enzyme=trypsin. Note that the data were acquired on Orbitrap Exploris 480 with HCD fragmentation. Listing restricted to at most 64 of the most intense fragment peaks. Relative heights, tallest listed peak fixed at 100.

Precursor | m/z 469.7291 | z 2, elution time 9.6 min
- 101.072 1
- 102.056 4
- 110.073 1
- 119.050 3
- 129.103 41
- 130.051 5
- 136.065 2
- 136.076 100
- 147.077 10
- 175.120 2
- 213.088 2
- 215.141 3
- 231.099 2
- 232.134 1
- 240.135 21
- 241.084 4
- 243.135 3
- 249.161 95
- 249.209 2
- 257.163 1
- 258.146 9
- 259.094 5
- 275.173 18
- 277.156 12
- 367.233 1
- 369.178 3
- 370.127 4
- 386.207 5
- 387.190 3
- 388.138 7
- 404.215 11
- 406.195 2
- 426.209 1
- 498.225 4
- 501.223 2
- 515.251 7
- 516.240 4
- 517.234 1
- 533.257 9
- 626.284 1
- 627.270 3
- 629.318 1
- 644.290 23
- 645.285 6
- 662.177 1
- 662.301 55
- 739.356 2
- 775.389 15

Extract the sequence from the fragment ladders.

Charge 2+ and m/z 469.7291 put the neutral mass of the precursor at 937.444 Da.

y series, read from the C-terminus, starting from water plus a proton (19.018):
y1 147.077: +128.059 = Q
y2 275.173: +128.096 = K
y3 404.215: +129.042 = E
y4 533.257: +129.042 = E
y5 662.301: +129.044 = E
y6 775.389: +113.088 = L/I
From the last y ion to the intact peptide (MH+): 163.06 = Y

For the b series, read from the N-terminus and start from a proton (1.007):
b2 277.156: +276.149 = maybe L/I + Y; order not shown
b3 406.195: +129.039 = E

It matches YIEEEKQ, which is 937.439 Da by calculation. These steps cannot tell L from I.

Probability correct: 0.99
Fragment matches:
- 136.076: immonium Y
- 249.161: a2
- 662.301: y5
- 644.290: y5-H2O
- 275.173: y2
- 775.389: y6
- 277.156: b2
- 404.215: y3
- 147.077: y1
- 533.257: y4
- 258.146: y2-NH3
- 388.138: int EEE
- 515.251: y4-H2O
- 386.207: y3-H2O
- 259.094: int EE
- 130.051: y1-NH3
- 370.127: int EEE-H2O
- 241.084: int EE-H2O
- 102.056: immonium E
- 215.141: int IE-CO
- 387.190: y3-NH3
- 243.135: int IE
- 406.195: b3
- 501.223: int IEEE
- 231.099: int EE-CO
- 517.234: b4-H2O
- 257.163: y2-H2O
- 101.072: immonium Q